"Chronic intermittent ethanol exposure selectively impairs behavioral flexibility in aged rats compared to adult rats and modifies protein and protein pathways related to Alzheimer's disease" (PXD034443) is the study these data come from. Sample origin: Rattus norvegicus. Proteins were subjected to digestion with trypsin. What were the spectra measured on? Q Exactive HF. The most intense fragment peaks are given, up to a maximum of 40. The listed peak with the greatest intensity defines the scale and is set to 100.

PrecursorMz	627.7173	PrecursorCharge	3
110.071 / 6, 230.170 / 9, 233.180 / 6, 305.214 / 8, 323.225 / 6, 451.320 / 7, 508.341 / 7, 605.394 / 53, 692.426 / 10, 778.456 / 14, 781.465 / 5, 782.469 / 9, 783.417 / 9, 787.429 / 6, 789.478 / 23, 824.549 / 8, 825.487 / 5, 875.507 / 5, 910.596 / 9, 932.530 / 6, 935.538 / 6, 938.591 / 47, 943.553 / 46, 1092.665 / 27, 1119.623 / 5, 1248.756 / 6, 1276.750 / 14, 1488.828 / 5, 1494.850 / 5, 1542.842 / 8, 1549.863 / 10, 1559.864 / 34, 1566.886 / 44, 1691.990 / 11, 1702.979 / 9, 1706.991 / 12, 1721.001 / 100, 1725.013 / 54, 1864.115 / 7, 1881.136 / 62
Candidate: [+304.2071]-SK[+304.2071]NPGPSPGK[+304.2071] (prob. 99%)
Formula: C65[13C]21H144N16[15N]6O23 | Error: -0.0 ppm | Share of listed intensity explained: 45% | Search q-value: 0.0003 | From protein: Transcriptional regulator ATRX (Atrx, A0A8I6GFB1) | Taxon: Rattus norvegicus | Neutral mass: 1880.130 Da | Residues the ladder does not order: S1-K2, P4-G5
Matched peaks:
451.320,y1
508.341,y2
605.394,y3
692.426,y4
789.478,y5
943.553,y7
824.549,b2
938.591,b3
1092.665,b5
1276.750,b7
910.596,a3
1248.756,a7
1881.136,prec
305.214,intact tag